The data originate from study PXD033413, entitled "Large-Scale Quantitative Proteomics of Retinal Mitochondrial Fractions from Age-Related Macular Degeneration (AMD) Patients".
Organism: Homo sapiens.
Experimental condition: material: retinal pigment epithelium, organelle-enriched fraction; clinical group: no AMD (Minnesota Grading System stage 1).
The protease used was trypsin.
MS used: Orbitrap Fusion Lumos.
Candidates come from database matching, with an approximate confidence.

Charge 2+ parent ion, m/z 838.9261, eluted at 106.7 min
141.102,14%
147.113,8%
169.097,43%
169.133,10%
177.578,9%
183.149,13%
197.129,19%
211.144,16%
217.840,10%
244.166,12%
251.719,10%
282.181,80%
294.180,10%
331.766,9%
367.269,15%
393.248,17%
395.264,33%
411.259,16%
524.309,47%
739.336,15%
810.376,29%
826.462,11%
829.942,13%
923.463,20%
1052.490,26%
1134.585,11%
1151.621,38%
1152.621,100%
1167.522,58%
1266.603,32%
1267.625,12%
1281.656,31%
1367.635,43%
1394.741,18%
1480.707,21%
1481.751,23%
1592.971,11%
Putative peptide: VPLTVDEIASFGEGSR
Confidence: firm
Modifications: none
Molecular formula: C73H117N19O26
Monoisotopic mass: 1675.8417 Da
Precursor mass error: -2.4 ppm
From protein: FYVE and coiled-coil domain-containing protein 1 (FYCO1, Q9BQS8)
Organism: Homo sapiens
Measured neutral mass: 1675.838 Da
Residues the ladder does not order: V1-P2, S10-R16
Fragment annotation: y7 739.336 | y8 810.376 | y9 923.463 | y10 1052.490 | y11 1167.522 | y12 1266.603 | y13 1367.635 | y14 1480.707 | b2 197.129 | b4 411.259 | b4-18 393.248 | a2 169.133